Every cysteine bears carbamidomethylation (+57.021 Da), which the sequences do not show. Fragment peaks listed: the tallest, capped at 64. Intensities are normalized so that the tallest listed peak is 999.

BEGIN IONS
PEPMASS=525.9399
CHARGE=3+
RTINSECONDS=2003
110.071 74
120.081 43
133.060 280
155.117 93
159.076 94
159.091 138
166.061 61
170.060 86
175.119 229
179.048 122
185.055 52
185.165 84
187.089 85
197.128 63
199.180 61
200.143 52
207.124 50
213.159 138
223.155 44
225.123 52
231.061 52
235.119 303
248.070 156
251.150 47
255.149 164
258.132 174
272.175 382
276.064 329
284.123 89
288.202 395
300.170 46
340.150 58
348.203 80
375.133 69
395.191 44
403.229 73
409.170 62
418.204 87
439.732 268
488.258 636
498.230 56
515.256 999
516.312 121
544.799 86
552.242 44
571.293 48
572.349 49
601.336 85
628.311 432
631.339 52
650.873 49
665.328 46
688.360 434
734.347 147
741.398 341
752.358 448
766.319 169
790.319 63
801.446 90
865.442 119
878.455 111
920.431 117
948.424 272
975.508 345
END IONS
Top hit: N[+0.9840]CVILPHIGSATHR - 99%
Modified residues: deamidation on N1
Formula: C67H110N22O20S
Share of listed intensity explained: 34%
Cleavages seen: 9 of 13
Observed mass: 1574.798 Da
Marked peaks:
- 110.07: imm H
- 175.12: y_1
- 248.07: a_2
- 276.06: b_2
- 348.20: internal-LPH
- 375.13: b_3
- 418.20: b_7^2
- 439.73: y_8^2
- 488.26: y_9^2
- 544.80: y_10^2
- 571.29: y_5
- 601.34: y_11^2
- 628.31: y_6
- 650.87: y_12^2
- 741.40: y_7
- 878.46: y_8
- 975.51: y_9

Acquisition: This sample is of Homo sapiens origin. Sample conditions: material: right atrium biopsy; clinical group: mitral valve regurgitation; fraction: 12. Digestion: trypsin. Precursors were fragmented using HCD; instrument: Q Exactive.